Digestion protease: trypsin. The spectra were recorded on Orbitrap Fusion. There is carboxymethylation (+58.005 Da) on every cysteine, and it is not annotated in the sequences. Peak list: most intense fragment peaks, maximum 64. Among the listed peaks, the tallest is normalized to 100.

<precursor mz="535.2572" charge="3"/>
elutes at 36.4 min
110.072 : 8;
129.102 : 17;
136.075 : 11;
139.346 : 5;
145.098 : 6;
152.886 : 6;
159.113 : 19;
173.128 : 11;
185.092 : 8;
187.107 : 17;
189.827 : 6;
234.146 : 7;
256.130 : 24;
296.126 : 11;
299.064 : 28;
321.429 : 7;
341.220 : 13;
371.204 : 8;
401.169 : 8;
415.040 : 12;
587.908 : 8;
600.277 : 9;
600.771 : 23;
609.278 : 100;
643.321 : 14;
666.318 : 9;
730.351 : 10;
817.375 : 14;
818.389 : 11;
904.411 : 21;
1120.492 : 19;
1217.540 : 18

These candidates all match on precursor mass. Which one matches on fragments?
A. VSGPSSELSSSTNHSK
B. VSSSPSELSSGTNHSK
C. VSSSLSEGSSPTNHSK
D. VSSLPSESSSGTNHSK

D; VSSLPSESSSGTNHSK. Matched ions (b and y): 3 for A, 6 for B, 3 for C and 10 for D.

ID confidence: high
Fragment annotation:
- Imm-H, 110.072
- y1-H2O, 129.102
- a2, 159.113
- internal PS, 185.092
- b2, 187.107
- y2, 234.146
- b3-H2O, 256.130
- y3, 371.204
- internal PSES, 401.169
- y12-H2O++, 600.277
- y12-NH3++, 600.771
- y12++, 609.278
- y6, 643.321
- y7, 730.351
- y8, 817.375
- y9, 904.411
- y11, 1120.492
- y12, 1217.540